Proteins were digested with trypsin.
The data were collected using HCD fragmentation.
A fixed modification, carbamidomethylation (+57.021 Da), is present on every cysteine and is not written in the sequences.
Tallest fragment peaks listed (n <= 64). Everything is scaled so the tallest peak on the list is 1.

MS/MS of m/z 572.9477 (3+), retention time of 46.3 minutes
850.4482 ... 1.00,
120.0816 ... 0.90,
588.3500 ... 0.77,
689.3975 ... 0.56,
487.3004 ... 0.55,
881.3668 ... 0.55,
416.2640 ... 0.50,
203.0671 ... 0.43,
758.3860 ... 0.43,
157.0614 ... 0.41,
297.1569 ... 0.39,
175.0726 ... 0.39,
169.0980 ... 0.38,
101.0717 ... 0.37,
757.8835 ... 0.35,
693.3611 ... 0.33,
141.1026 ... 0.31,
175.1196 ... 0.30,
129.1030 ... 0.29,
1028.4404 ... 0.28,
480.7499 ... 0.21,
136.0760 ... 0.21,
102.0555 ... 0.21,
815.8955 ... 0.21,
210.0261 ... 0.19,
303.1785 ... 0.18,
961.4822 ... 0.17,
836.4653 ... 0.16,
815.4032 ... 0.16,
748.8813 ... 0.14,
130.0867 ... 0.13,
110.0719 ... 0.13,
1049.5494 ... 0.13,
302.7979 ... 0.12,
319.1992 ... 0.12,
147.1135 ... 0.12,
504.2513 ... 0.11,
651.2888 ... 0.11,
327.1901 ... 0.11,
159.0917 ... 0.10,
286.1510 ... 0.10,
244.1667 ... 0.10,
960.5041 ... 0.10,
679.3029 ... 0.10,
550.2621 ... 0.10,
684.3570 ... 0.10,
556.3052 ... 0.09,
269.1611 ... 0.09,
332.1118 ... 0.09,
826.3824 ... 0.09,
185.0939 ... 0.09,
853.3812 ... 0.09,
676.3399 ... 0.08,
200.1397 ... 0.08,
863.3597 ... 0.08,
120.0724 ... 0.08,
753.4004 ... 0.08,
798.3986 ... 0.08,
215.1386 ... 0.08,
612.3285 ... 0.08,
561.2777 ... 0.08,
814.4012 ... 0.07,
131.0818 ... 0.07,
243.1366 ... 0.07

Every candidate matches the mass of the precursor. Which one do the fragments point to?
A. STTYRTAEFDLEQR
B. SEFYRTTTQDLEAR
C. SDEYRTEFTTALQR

The peptide is SDEYRTEFTTALQR (C).

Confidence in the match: 0.99
Fragment matches: 101.07: Q immonium; 102.06: E immonium; 120.08: F immonium; 136.08: Y immonium; 175.07: a(2); 175.12: y(1); 203.07: b(2); 286.15: y(2)-17; 303.18: y(2); 332.11: b(3); 416.26: y(3); 487.30: y(4); 550.26: EYRT internal; 588.35: y(5); 651.29: b(11)^2; 684.36: y(11)-18^2; 689.40: y(6); 693.36: y(11)^2; 748.88: y(12)-18^2; 757.88: y(12)^2; 758.39: y(12)^2 iso1; 815.40: y(13)^2; 836.47: y(7); 863.36: b(7)-18; 881.37: b(7); 1028.44: b(8)